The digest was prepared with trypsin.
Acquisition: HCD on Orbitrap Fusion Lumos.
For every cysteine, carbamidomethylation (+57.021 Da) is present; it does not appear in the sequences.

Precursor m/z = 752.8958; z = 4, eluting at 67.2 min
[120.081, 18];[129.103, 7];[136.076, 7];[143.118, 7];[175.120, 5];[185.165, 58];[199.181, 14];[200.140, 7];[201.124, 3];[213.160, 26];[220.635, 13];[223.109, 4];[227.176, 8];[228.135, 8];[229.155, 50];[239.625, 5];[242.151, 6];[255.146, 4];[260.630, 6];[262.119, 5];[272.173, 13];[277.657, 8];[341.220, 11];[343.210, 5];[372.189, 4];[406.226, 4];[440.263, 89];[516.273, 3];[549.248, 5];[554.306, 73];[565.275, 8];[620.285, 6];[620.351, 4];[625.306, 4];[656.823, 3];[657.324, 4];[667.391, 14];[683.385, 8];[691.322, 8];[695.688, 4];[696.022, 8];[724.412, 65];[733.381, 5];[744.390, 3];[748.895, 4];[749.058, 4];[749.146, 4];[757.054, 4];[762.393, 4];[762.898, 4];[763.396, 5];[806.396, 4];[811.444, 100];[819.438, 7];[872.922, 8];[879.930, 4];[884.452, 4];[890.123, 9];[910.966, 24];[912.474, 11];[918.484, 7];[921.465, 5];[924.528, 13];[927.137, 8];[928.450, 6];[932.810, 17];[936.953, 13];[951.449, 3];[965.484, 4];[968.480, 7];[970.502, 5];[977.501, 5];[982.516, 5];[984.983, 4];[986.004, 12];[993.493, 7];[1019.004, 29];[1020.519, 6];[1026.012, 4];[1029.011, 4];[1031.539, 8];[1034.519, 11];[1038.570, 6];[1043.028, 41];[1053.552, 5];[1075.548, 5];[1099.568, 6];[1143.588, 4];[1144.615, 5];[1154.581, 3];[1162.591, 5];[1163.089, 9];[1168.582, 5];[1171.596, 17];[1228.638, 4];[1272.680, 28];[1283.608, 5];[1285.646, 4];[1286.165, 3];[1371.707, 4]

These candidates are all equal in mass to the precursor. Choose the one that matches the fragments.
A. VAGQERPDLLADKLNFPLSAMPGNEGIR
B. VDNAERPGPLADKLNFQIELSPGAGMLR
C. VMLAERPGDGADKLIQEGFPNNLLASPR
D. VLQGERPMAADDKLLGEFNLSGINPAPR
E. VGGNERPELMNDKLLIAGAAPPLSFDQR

D: VLQGERPMAADDKLLGEFNLSGINPAPR. Matched b and y ions: 4 for A, 3 for B, 4 for C, 34 for D and 3 for E.

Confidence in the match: near certain
Marked peaks:
y1	175.120
y2	272.173
y3	343.210
y4	440.263
y4++	220.635
y5	554.306
y5++	277.657
y6	667.391
y7	724.412
y8	811.444
y8++	406.226
y9	924.528
y10	1038.570
y13	1371.707
y25+++	890.123
y26+++	932.810
y27+++	970.502
b2	213.160
b3	341.220
b6	683.385
b9	982.516
b10	1053.552
b11	1168.582
b12	1283.608
b14++	762.898
b15++	819.438
b17++	912.474
b18++	986.004
b19++	1043.028
b19+++	695.688
b20++	1099.568
b20+++	733.381
b21+++	762.393
b22++	1171.596
y2-NH3	255.146
b9-NH3	965.484
b18-NH3++	977.501
b19-NH3++	1034.519
b22-H2O++	1162.591
b22-NH3++	1163.089
a2	185.165
LL-CO internal	199.181
NL-CO internal	200.140
LS internal	201.124
LL internal	227.176
NL internal	228.135
LQ internal	242.151
FN internal	262.119
NLSG internal	372.189
imm. F	120.081
b19+++ M+1	696.022
b14++ M+1	763.396